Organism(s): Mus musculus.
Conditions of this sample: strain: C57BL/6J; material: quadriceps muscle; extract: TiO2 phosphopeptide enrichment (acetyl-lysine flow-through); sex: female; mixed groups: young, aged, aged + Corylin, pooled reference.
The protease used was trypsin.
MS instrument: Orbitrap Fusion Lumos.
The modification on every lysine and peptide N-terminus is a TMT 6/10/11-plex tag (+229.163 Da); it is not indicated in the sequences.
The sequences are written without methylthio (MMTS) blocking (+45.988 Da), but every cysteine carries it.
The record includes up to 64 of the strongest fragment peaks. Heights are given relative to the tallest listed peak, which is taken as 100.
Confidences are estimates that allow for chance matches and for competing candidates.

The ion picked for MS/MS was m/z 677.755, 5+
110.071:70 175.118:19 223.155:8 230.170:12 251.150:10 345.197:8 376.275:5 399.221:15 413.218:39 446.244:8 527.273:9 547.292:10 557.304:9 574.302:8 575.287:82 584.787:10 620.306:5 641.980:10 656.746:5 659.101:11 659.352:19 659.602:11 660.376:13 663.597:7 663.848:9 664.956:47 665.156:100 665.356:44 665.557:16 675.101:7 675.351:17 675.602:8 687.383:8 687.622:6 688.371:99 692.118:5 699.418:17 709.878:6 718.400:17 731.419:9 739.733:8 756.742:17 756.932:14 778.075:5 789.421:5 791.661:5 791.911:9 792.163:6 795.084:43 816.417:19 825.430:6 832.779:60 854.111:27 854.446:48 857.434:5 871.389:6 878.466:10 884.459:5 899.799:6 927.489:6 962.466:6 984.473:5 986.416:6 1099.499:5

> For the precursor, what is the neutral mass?
Taking the proton mass 1.00728 off the m/z and then multiplying by 5 gives 3383.739 Da.

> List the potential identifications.
- DTQ[Deamidated]LHLDDALRGQDDLKEQLAM[Oxidation]VER (0.99)

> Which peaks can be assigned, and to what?
665.156 [precursor-CH4SO⁵⁺ isotope]; 688.371 [b4]; 575.287 [b3]; 110.071 [imm H]; 854.446 [y20³⁺ isotope]; 664.956 [precursor-CH4SO⁵⁺]; 665.356 [precursor-CH4SO⁵⁺ 2nd isotope]; 413.218 [b5²⁺]; 854.111 [y20³⁺]; 816.417 [y19³⁺]; 175.118 [y1]; 699.418 [y10-CH4SO²⁺]; 665.557 [precursor-CH4SO⁵⁺ 3rd isotope]; 660.376 [a4]; 230.170 [intact tag]; 547.292 [a3]; 584.787 [b8²⁺]; 251.150 [int. LH]; 641.980 [b15³⁺]; 731.419 [y10²⁺]; 527.273 [b7²⁺]; 557.304 [y5-CH4SO]; 223.155 [int. LH-CO]; 345.197 [b1]; 739.733 [y17³⁺]; 446.244 [b2]; 825.430 [b5]; 962.466 [b15²⁺]; 899.799 [y21³⁺]; 927.489 [y8-CH4SO]; 620.306 [b9²⁺]; 884.459 [b19³⁺]; 778.075 [y18³⁺]

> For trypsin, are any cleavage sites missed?
Total missed: 2 (after R11 and K17).